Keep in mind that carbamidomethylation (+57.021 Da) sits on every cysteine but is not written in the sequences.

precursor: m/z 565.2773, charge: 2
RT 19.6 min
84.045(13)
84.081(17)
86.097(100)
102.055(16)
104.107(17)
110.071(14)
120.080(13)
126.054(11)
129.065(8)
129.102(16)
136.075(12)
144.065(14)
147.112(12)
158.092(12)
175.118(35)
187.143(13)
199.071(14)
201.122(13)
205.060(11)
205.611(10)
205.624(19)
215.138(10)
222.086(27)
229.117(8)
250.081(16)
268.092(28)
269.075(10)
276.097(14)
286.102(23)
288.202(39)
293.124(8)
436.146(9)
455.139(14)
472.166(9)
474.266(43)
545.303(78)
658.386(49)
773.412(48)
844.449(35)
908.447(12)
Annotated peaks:
- E-H2O immonium, 84.045
- L/I immonium, 86.097
- E immonium, 102.055
- internal AG, 129.065
- a1, 144.065
- y1-NH3, 158.092
- y1, 175.118
- internal DL-CO, 201.122
- internal DL, 229.117
- b2-H2O, 268.092
- b2-NH3, 269.075
- b2, 286.102
- y2, 288.202
- b4-NH3, 455.139
- b4, 472.166
- y4, 474.266
- y5, 545.303
- y6, 658.386
- y7, 773.412
- y8, 844.449
Candidate: [+42.0106]-ENADLAGELR
Match confidence: 85%
PTMs: acetylation on the N-terminus
Precursor mass error: -0.9 ppm
Explained intensity: 69%
Bond coverage: 7 of 9
Source protein: Myosin-11 (Myh11, O08638)
Measured neutral mass: 1128.540 Da

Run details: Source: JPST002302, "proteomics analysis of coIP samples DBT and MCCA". This sample is of Mus musculus origin. The protease used was trypsin. The instrument was Q Exactive, and the fragmentation method was HCD.